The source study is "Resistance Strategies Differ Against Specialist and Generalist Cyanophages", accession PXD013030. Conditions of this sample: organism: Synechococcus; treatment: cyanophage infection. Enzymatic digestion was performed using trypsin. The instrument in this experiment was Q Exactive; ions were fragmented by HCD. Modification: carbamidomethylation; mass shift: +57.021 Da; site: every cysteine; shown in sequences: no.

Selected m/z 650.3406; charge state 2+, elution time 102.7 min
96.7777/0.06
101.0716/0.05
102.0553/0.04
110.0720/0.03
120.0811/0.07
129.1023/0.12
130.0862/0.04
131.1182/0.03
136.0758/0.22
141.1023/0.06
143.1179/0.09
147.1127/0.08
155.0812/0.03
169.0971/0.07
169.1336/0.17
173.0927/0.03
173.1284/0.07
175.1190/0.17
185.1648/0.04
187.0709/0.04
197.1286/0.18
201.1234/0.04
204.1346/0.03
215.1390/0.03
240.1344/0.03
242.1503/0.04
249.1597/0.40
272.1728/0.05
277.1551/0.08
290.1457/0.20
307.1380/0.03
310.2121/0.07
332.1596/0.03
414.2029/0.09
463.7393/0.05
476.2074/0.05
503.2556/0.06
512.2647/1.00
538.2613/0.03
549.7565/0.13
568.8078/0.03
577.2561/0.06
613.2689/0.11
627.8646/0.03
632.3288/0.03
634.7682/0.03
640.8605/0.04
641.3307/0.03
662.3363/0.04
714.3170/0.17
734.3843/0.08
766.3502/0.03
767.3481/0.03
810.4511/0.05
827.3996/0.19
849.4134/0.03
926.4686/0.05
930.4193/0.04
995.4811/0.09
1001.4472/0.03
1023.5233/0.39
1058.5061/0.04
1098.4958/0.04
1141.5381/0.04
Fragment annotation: y1 at 175.1190, y2 at 290.1457, y4 at 476.2074, y5 at 613.2689, y5^2+ at 307.1380, y6 at 714.3170, y7 at 827.3996, y7^2+ at 414.2029, y8 at 926.4686, y8^2+ at 463.7393, y9 at 1023.5233, y9^2+ at 512.2647, y10^2+ at 568.8078, b2 at 277.1551, y9-18^2+ at 503.2556, a2 at 249.1597, p-18^2+ at 641.3307, PV-28 internal at 169.1336, AD internal at 187.0709, PV internal at 197.1286, LT internal at 215.1390, IPV internal at 310.2121, H immonium at 110.0720, Y immonium at 136.0758
Possible sequences:
1. YIPVLTHADDR - 99%
Chemical formula: C58H90N16O18
Calculated mass: 1298.6619 Da
Mass error: +3.6 ppm
Bonds covered: 9 of 10
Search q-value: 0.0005
Observed mass: 1298.667 Da
Stretches of unproven order: A8-D9